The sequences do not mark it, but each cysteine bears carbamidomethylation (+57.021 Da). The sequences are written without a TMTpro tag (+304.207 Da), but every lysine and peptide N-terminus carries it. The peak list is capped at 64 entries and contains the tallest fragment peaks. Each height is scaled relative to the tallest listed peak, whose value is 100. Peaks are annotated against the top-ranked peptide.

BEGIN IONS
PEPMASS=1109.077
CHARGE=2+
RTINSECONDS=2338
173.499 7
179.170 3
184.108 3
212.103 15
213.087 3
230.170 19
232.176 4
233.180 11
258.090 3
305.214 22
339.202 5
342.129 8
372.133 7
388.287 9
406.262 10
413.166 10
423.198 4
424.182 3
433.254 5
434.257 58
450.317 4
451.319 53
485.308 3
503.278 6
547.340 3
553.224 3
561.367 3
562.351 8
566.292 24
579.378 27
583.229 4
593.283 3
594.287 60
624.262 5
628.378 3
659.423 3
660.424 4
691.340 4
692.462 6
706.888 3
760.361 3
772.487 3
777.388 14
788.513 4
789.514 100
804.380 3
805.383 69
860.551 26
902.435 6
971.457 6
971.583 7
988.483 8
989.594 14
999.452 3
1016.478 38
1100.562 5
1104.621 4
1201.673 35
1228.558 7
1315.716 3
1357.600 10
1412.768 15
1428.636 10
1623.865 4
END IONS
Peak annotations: 451.319 -> y1, 579.378 -> y2, 692.462 -> y3, 789.514 -> y4, 860.551 -> y5, 989.594 -> y6, 1104.621 -> y7, 1201.673 -> y8, 1315.716 -> y9, 1412.768 -> y10, 706.888 -> y10(2+), 1623.865 -> y12, 434.257 -> b1, 594.287 -> b2, 691.340 -> b3, 805.383 -> b4, 902.435 -> b5, 1016.478 -> b6, 1228.558 -> b8, 1357.600 -> b9, 1428.636 -> b10, 561.367 -> y2-18, 562.351 -> y2-17, 772.487 -> y4-17, 971.583 -> y6-18, 999.452 -> b6-17, 406.262 -> a1, 566.292 -> a2, 777.388 -> a4, 988.483 -> a6, 1100.562 -> precursor-17(2+), 184.108 -> internal PN-28, 212.103 -> internal PN, 213.087 -> internal PD, 258.090 -> internal CP, 339.202 -> internal PLQ, 342.129 -> internal PDE, 372.133 -> internal CPN, 413.166 -> internal PDEA, 423.198 -> internal PNPN, 424.182 -> internal PNPD, 553.224 -> internal PNPDE, 624.262 -> internal PNPDEA, 305.214 -> tag ion
Possible peptides: {"ECPNPNPDEAPLQK": "almost certain, 99%"}
Elemental formula: C83[13C]14H155N21[15N]4O31S | Calculated monoisotopic mass: 2216.1393 Da | Bonds covered: 13 of 13 | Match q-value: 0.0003 | Source protein: Semaphorin-7A (Sema7a, A6J4Y5) | Residues: 540-553 | Taxon: Rattus norvegicus | Order not shown by the fragments: none

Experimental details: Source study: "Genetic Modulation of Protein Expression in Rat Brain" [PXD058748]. The sample was sourced from Rattus norvegicus. Experimental condition: material: whole brain. Protease: trypsin. The measurements used Orbitrap Fusion as the mass spectrometer and HCD for fragmentation.